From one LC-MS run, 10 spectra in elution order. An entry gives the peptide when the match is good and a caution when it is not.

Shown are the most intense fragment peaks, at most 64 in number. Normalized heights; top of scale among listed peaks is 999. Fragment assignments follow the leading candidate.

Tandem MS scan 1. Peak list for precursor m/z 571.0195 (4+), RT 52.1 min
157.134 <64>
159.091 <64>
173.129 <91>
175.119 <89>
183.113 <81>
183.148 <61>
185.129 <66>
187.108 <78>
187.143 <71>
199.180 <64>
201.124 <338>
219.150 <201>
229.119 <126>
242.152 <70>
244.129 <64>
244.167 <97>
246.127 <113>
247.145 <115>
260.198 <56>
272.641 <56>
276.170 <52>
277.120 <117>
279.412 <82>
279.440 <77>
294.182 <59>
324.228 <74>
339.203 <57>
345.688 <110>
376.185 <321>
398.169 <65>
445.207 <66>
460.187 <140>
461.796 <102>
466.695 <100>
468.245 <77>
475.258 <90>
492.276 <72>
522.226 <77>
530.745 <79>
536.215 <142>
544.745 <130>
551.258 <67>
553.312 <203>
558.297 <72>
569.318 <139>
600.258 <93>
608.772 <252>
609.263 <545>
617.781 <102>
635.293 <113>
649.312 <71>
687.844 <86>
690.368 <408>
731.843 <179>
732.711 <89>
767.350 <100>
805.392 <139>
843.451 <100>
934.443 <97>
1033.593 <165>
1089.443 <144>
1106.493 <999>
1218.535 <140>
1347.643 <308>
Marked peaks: 553.312 y4+ | 690.368 y5+ +H | 345.688 y5++ | 805.392 y6+ +D | 1106.493 y9+ +GS(+27.99)E | 617.781 y10++ +Q | 731.843 y12++ +DL | 767.350 y13++ +A | 247.145 b2+ +VF | 376.185 b3+ +E | 475.258 b4+ +V | 635.293 b5+ +C(+57.02) | 934.443 b8+ +LAD | 1347.643 b12+ | 1089.443 y9-NH3+ | 544.745 y9-H2O++ | 608.772 y10-H2O++ | 609.263 y10-NH3++ | 219.150 a2+ | 157.134 int LA-CO | 185.129 int LA | 201.124 int EV-CO | 229.119 int EV | 242.152 int LQ | 277.120 int FE | 460.187 int C(+57.02)LAD
Candidate sequences:
* VFEVC(+57.02)LADLQGS(+27.99)EDHSYRK (prob. 0.85)
PTMs: carbamidomethylation on C5 and formylation on S12
Theoretical neutral mass: 2280.0481 Da
Protein match: Small ribosomal subunit protein eS1 (RPS1, P40910)
Residues whose order the peaks leave open: V1-F2, G11-S12, S16-K19

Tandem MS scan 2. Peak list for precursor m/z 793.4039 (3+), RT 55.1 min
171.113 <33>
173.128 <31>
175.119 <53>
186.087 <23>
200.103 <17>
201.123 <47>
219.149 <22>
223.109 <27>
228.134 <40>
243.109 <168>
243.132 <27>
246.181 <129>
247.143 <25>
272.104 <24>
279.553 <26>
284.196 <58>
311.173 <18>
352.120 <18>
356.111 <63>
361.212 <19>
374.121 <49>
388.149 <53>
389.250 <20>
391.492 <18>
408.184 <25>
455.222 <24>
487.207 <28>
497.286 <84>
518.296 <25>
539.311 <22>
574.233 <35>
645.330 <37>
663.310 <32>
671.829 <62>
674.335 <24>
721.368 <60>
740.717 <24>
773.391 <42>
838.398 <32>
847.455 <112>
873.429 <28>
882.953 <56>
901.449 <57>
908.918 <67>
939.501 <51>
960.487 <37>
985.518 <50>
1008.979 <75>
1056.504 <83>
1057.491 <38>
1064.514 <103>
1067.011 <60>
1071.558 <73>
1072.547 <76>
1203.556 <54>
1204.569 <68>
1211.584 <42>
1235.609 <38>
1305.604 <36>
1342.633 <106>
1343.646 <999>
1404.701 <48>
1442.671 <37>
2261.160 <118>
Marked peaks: -
Candidate sequences: unassigned

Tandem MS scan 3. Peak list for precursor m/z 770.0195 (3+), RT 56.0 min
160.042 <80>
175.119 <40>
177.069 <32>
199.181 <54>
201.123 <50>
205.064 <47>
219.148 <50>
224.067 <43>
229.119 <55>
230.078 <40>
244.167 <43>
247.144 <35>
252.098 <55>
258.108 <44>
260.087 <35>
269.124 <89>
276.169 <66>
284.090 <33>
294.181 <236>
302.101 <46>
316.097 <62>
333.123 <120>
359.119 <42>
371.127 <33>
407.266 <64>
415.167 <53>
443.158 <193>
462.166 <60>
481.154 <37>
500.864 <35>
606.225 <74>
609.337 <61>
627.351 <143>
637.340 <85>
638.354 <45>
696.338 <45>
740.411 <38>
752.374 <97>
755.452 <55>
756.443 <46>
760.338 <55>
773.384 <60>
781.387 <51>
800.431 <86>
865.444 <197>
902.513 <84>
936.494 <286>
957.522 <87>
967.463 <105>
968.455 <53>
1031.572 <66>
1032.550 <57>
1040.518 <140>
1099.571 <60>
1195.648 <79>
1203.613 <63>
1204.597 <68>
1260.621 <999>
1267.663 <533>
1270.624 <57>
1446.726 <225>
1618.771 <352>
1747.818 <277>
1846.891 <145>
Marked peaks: 294.181 y2+ +FK | 407.266 y3+ +I | 627.351 y5+ +GY | 755.452 y6+ +K | 902.513 y7+ +F | 1203.613 y9+ +D(+57.02)E | 1260.621 y10+ +G | 1446.726 y12+ +SV | 781.387 y13++ +D | 1618.771 y14+ +G | 1747.818 y15+ +E | 1846.891 y16+ +V | 205.064 b2+ +M(+15.99)G | 333.123 b3+ +Q | 462.166 b4+ +E | 276.169 y2-H2O+ | 269.124 b3-CH4SO+ | 316.097 b3-NH3+ | 177.069 a2+ | 201.123 int EV-CO | 229.119 int EV | 230.078 int GD(+57.02) | 258.108 int QE | 260.087 int GDS | 284.090 int D(+57.02)E-H2O | 302.101 int D(+57.02)E | 359.119 int GD(+57.02)E
Candidate sequences:
* M(+15.99)GQEVEGDSVGD(+57.02)EFKGYIFK (prob. 0.65)
* M(+15.99)GQEVEGDSVGDE(+57.02)FKGYIFK (prob. 0.10)
The fragments leave the site open.

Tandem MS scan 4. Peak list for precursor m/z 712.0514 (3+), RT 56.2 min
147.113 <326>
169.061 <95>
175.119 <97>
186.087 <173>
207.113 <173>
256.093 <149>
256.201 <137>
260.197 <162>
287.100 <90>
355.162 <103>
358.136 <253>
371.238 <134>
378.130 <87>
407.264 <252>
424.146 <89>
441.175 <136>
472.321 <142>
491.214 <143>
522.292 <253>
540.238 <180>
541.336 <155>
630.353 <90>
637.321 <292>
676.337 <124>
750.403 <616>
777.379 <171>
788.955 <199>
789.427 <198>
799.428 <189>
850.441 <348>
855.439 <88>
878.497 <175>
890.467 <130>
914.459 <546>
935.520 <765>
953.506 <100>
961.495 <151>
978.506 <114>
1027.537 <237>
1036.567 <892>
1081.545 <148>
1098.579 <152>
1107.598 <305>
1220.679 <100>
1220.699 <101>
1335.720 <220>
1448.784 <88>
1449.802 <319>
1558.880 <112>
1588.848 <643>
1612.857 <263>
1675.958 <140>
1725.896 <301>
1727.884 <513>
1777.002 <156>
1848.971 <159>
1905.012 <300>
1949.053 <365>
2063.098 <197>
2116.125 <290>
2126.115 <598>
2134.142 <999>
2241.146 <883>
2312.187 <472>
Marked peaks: 147.113 y1+ +K | 260.197 y2+ +I | 407.264 y3+ +F | 522.292 y4+ +D | 637.321 y5+ +D | 750.403 y6+ +I | 878.497 y7+ +K | 935.520 y8+ +G | 1036.567 y9+ +T | 1107.598 y10+ +A | 1220.679 y11+ +L | 1335.720 y12+ +D | 1448.784 y13+ +I | 788.955 y14++ +K | 1675.958 y15+ +V | 1777.002 y16+ +T | 1949.053 y17+ +D(+57.02) | 2063.098 y18+ +N | 186.087 b2+ +AN | 358.136 b3+ +D(+57.02) | 799.428 b7+ | 914.459 b8+ +D | 1027.537 b9+ +L | 1098.579 b10+ +A | 1612.857 b15+ | 1727.884 b16+ +D | 1558.880 y14-H2O+ | 169.061 b2-NH3+ | 441.175 b4-H2O+ | 540.238 b5-H2O+ | 1081.545 b10-NH3+ | 855.439 b16-H2O++ | 2134.142 parent+ | 287.100 int ND(+57.02) | 378.130 int DDF | 491.214 int IDDF
Candidate sequences:
* AND(+57.02)TVKIDLATGKIDDFIK (prob. 0.90)
PTMs: carbamidomethylation on D3
Theoretical neutral mass: 2133.1317 Da
Residues whose order the peaks leave open: none

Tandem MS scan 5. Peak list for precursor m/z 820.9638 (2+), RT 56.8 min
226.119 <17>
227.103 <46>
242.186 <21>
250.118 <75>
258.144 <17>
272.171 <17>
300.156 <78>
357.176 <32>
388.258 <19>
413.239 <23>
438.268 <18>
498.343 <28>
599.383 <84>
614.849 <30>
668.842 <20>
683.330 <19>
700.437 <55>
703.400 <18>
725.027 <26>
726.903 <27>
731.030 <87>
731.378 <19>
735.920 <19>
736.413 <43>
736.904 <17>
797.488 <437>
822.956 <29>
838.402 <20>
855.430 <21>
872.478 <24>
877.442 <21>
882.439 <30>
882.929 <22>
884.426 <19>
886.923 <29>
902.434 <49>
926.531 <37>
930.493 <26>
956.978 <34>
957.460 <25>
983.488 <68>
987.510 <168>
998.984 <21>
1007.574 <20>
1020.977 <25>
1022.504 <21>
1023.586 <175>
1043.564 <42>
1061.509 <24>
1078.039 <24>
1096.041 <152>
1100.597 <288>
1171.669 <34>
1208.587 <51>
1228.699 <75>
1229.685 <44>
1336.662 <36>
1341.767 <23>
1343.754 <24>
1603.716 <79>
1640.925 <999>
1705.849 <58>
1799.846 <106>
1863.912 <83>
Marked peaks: 700.437 y6+ | 872.478 y7+ +D(+57.02) | 987.510 y8+ +D | 1100.597 y9+ +I | 1228.699 y10+ +K | 614.849 y10++ | 1341.767 y11+ +L | 735.920 y12++ +E | 300.156 b3+ +AVE | 413.239 b4+ +L | 726.903 y12-H2O++ | 1640.925 parent+
Candidate sequences:
* AVELKIDD(+57.02)ELLVAR (prob. 0.70)
* AVELKID(+57.02)DELLVAR (prob. 0.05)
The fragments leave the site open.

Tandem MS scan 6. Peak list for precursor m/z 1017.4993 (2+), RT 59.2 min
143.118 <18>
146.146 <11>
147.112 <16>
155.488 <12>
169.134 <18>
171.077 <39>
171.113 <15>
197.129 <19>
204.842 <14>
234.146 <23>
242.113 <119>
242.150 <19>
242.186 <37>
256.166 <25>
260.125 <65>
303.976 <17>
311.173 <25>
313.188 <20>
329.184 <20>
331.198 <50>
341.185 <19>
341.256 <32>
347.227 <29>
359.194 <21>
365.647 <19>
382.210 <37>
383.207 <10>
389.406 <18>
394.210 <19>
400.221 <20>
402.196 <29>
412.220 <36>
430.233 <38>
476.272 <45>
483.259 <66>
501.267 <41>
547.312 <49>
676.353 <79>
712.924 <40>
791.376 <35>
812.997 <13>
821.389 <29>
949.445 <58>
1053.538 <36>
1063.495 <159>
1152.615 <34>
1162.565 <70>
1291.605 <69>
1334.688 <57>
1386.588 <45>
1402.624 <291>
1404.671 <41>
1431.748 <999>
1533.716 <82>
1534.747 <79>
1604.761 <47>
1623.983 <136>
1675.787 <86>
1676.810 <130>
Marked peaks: 147.112 y1+ +K | 234.146 y2+ +S | 347.227 y3+ +L | 476.272 y4+ +E | 547.312 y5+ +A | 676.353 y6+ +E | 791.376 y7+ +D | 949.445 y9+ +SA | 1063.495 y10+ +N | 1162.565 y11+ +V | 1291.605 y12+ +E | 1533.716 y14+ +LT(+27.99) | 1604.761 y15+ +A | 1675.787 y16+ +A | 260.125 b3+ +TSA | 359.194 b4+ +V | 430.233 b5+ +A | 501.267 b6+ +A | 1402.624 y13-H2O+ | 171.077 b2-H2O+ | 242.113 b3-H2O+ | 341.185 b4-H2O+ | 412.220 b5-H2O+ | 483.259 b6-H2O+ | 331.198 a4+ | 143.118 int AV-CO | 171.113 int AV | 242.150 int AVA | 256.166 int AAL | 313.188 int AVAA | 329.184 int SAVA
Candidate sequences:
* TSAVAALT(+27.99)EVNSADEAELSK (prob. 0.90)
PTMs: formylation on T8
Theoretical neutral mass: 2032.9801 Da
Residues whose order the peaks leave open: T1-A3, L7-T8, S12-A13

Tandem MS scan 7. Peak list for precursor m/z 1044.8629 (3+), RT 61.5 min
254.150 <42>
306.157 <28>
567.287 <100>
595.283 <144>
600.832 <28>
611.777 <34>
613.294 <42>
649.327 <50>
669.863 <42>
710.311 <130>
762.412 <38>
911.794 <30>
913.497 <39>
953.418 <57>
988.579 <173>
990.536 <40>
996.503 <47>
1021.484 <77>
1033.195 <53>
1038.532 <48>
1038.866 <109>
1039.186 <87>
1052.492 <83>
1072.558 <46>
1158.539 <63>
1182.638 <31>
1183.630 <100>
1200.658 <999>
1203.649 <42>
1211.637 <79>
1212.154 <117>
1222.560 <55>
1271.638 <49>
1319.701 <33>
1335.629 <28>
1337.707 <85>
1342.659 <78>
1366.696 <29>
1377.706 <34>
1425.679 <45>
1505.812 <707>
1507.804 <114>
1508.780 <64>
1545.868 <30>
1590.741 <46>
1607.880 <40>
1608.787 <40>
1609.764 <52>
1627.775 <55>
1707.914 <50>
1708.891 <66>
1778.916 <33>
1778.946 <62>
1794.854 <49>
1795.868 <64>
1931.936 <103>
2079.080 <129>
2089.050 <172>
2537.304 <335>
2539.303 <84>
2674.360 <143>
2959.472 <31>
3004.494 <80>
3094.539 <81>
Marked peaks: 649.327 y6+ | 762.412 y7+ +L | 988.579 y9+ +LL | 1200.658 y11+ +PD | 600.832 y11++ | 1337.707 y12+ +H | 1505.812 y14+ +PA | 1707.914 y16+ +TT | 1778.946 y17+ +A | 1211.637 y23++ | 2537.304 y24+ +N(+0.98) | 2674.360 y25+ +H | 595.283 b6+ | 710.311 b7+ +N(+0.98) | 953.418 b9+ +GW | 1052.492 b10+ +V | 1794.854 b18+ | 1931.936 b19+ +H | 1182.638 y11-H2O+ | 1183.630 y11-NH3+ | 1319.701 y12-H2O+ | 254.150 b3-H2O+ | 1222.560 b12-H2O+ | 611.777 b12-H2O++ | 1335.629 b13-H2O+ | 1608.787 b16-H2O+ | 1609.764 b16-NH3+ | 567.287 a6+ | 1038.532 parent-H2O+++ | 1038.866 parent-NH3+++ | 306.157 int PAH | 1795.868 b18+ isotope
Candidate sequences:
* GTLEGHN(+0.98)GWVTSLATTPAHPDLLLSGSRDK picked at isotope +1 (prob. 0.90)
PTMs: deamidation on N7
Theoretical neutral mass: 3130.5683 Da
Protein match: Small ribosomal subunit protein RACK1 (ASC1, P83774)
Residues whose order the peaks leave open: G1-G5, G8-W9, T11-L13, P17-A18, P20-D21, S25-K30

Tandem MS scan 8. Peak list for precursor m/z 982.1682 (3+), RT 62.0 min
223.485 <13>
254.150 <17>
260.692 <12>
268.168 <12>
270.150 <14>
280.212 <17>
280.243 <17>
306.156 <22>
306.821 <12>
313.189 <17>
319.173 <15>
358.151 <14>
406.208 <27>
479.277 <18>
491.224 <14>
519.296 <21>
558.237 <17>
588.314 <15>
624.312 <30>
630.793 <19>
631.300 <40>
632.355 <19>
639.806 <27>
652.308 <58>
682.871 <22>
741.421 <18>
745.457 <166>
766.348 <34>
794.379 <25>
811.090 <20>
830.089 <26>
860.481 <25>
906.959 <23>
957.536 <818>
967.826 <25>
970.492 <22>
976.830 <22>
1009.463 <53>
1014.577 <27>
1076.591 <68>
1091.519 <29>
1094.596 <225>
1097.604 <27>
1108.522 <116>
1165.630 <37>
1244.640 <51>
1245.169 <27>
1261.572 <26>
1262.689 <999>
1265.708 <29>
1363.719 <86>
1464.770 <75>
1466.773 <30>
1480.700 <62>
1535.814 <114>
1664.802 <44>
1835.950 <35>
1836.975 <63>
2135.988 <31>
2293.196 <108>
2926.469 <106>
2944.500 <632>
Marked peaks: 319.173 y3+ +GSR | 406.208 y4+ +S | 519.296 y5+ +L | 745.457 y7+ +LL | 860.481 y8+ +D | 957.536 y9+ +P | 479.277 y9++ | 1094.596 y10+ +H | 1165.630 y11+ +A | 1262.689 y12+ +P | 1363.719 y13+ +T | 1464.770 y14+ +T | 1535.814 y15+ +A | 1836.975 y18+ +TSL | 2293.196 y22+ | 652.308 b6+ | 766.348 b7+ +N | 1009.463 b9+ +GW | 1108.522 b10+ +V | 1480.700 b14+ | 1076.591 y10-H2O+ | 254.150 b3-H2O+ | 639.806 b12-H2O++ | 1664.802 b16-H2O+ | 1091.519 b21-H2O++ | 624.312 a6+ | 2944.500 parent+ | 306.156 int PAH | 358.151 int NGW
Candidate sequences:
* GTLEGH(+57.02)NGWVTSLATTPAHPDLLLSGSR (prob. 0.45)
* GTLE(+57.02)GHNGWVTSLATTPAHPDLLLSGSR (prob. 0.25)
The fragments leave the site open.

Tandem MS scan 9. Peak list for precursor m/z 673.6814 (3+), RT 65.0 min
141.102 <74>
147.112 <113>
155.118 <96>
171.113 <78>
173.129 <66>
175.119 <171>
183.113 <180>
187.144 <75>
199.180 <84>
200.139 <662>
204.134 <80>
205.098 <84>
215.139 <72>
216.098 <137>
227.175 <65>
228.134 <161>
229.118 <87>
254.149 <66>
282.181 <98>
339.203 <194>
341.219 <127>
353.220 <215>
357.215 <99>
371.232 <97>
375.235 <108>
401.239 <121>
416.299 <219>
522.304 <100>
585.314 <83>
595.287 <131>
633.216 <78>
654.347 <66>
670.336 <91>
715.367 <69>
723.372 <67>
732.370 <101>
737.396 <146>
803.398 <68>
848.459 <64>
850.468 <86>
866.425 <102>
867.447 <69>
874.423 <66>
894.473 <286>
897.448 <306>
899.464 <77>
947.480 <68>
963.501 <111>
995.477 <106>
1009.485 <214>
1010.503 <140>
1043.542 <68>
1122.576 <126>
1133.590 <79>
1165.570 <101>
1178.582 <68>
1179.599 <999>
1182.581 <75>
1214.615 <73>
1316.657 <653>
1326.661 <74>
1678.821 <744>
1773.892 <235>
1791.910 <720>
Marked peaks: 175.119 y1+ +R | 416.299 y3+ +KL | 894.473 y7+ | 1009.485 y8+ +D | 1122.576 y9+ +L | 1179.599 y10+ +G | 1316.657 y11+ +H | 732.370 y12++ +F | 1678.821 y14+ +TN | 1791.910 y15+ +L | 228.134 b2+ +NL | 341.219 b3+ +L | 897.448 b8+ | 866.425 b15++ | 723.372 y12-H2O++ | 1773.892 y15-H2O+ | 200.139 a2+ | 171.113 int GL | 187.144 int LT-CO | 199.180 int LL-CO | 215.139 int LT | 216.098 int TN | 227.175 int LL | 229.118 int LD | 357.215 int DKL
Candidate sequences:
* NLLTNFHGLDFTS(+27.99)DKLR (prob. 0.50)
* NLLTNFHGLDFT(+27.99)SDKLR (prob. 0.35)
The fragments leave the site open.
Protein match: Small ribosomal subunit protein eS1 (RPS1, P40910)

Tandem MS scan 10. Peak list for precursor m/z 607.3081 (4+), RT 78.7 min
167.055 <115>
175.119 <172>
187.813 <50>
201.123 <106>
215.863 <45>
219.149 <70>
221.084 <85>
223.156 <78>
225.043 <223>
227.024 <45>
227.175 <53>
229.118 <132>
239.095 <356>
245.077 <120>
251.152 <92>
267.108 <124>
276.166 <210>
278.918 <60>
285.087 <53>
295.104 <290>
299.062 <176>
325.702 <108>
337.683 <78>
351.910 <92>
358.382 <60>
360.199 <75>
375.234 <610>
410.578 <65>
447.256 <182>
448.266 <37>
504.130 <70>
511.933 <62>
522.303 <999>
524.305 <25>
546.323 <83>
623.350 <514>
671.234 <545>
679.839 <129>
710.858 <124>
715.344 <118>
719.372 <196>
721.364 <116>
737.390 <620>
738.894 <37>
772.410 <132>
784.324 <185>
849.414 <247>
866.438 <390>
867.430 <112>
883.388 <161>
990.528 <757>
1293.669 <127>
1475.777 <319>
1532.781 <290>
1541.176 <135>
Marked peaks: 175.119 y1+ +R | 276.166 y2+ +T | 375.234 y3+ +V | 522.303 y4+ +F | 623.350 y5+ +T | 737.390 y6+ +N | 866.438 y7+ +E | 1293.669 y11+ | 772.410 y13++ +HI | 295.104 b2+ +(+27.99)-HE | 671.234 b6+ | 784.324 b7+ +L | 883.388 b8+ +V | 719.372 y6-H2O+ | 360.199 y6-H2O++ | 849.414 y7-NH3+ | 715.344 b13-H2O++ | 267.108 a2+ | 201.123 int VT | 223.156 int HI-CO | 229.118 int DL | 251.152 int HI
Candidate sequences:
* (+27.99)-HEGGFDLVHIKDALENTFVTR (prob. 0.45)

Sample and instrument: Sample source (organism): Candida albicans. Glass-bead lysis, then 12% SDS-PAGE with 8 gel fractions per lane and in-gel tryptic digestion. C18 nanoLC with a 92 min gradient on a Q Exactive, DDA top-10 HCD. Reinjections used exclusion lists of the most abundant peptides. The sample: strain: T0; genotype: wild type; material: cells; medium: YPD; time: exponential phase (OD 1.0-1.5). Proteolysis was carried out with trypsin. The mass spectrometer used for acquisition was Q Exactive.